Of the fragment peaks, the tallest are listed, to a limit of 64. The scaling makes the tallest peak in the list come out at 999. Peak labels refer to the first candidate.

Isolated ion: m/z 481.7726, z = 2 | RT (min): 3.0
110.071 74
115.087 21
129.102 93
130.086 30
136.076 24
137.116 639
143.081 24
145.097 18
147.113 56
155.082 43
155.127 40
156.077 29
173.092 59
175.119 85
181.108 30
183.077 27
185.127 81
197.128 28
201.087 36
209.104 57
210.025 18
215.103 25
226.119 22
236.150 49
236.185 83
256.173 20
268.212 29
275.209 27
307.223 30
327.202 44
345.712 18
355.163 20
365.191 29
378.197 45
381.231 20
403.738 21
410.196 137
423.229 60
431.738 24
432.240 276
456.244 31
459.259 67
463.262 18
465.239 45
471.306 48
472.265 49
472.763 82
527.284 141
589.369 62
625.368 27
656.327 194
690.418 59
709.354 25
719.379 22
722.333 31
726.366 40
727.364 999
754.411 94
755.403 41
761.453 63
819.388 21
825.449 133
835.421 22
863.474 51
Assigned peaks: 727.364: y7; 432.240: y8++; 656.327: y6; 527.284: y5; 236.185: b2; 185.127: y1; 173.092: internal-AE-CO; 863.474: y8; 327.202: y3; 201.087: internal-AE; 456.244: y4; 307.223: b3; 183.077: internal-AE-H2O; 709.354: y7-H2O; 143.081: internal-AA; 115.087: internal-AA-CO
Interpretation: VK[Label:13C(6)15N(2)]AEAEAAR[Label:13C(6)15N(4)]
Match probability: 0.99
Modified residues: a heavy SILAC label on K2 and a heavy SILAC label on R9; Chemical formula: C27[13C]12H69N7[15N]6O14; Calculated mass: 961.5312 Da; Error: -0.5 ppm; Matched intensity: 44%; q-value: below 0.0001; Protein: Plectin (PLEC, Q15149); Species: Homo sapiens; Observed mass: 961.531 Da

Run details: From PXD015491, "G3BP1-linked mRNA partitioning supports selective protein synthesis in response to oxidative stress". Species of origin: Homo sapiens. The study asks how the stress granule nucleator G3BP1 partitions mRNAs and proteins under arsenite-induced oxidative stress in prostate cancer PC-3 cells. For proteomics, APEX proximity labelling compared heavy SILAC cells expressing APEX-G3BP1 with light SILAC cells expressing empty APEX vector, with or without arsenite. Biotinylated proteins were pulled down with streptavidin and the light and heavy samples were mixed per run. The sample: strain: PC-3; material: cells; extract: streptavidin pull-down of APEX-biotinylated proteins; silac mix: light empty-vector APEX control and heavy APEX-G3BP1. Proteins were digested with trypsin. For these measurements the instrument was Orbitrap Fusion Lumos and fragmentation was done by HCD.